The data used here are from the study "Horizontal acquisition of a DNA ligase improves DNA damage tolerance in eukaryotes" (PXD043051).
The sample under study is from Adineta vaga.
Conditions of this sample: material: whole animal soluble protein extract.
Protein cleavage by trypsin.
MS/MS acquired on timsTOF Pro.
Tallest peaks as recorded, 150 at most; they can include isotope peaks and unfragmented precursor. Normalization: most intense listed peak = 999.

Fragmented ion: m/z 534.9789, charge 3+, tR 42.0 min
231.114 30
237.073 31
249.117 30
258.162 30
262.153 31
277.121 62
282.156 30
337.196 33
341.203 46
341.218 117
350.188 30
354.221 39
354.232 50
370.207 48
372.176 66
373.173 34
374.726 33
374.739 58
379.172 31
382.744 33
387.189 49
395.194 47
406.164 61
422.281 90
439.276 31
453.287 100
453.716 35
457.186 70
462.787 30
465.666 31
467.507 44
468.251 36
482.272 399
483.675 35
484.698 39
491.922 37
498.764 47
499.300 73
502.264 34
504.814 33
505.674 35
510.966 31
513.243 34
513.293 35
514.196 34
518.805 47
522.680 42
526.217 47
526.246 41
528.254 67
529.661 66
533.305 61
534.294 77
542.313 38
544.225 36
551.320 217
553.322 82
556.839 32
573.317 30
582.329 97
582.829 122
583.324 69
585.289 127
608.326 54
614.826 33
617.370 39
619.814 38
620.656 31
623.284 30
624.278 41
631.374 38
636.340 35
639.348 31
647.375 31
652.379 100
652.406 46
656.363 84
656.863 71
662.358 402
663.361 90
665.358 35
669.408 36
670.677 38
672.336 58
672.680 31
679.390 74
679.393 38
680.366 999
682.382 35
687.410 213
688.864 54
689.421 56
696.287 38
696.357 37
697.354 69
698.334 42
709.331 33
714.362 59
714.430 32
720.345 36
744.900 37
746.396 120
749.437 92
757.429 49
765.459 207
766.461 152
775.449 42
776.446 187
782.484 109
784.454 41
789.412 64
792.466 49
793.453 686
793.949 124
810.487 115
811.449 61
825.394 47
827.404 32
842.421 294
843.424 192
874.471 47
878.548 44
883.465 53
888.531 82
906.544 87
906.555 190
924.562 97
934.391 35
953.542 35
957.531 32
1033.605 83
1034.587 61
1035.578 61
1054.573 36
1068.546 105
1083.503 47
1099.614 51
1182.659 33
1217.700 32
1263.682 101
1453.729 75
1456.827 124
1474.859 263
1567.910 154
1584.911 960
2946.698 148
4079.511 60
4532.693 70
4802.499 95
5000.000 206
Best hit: QTLRPTLLEEFKK
Conf.: 99%
Modified residues: none
Chemical formula: C73H123N19O21
Explained intensity: 37%
Cleavages seen: 9 of 12
Precursor neutral mass: 1601.915 Da
Order not fixed by the main ion series: L3-R4, P5-T6, F11-K12
Explained peaks:
277.121	int EF
372.176	int LEE
406.164	int EEF
422.281	y3
453.287	b8-H2O++
482.272	b4-NH3
499.300	b4
533.305	y4-H2O
551.320	y4
582.329	b10-H2O++
582.829	b10-NH3++
656.363	b11-NH3++
656.863	b11-NH3++ isotope
662.358	y5-H2O
663.361	y5-H2O isotope
679.390	b6-H2O
680.366	y5
687.410	y11++
775.449	y6-H2O
792.466	b7-H2O
793.453	y6
810.487	b7
888.531	y7-H2O
906.544	y7
1034.587	b9-H2O
1035.578	b9-NH3
1456.827	b12
1474.859	y12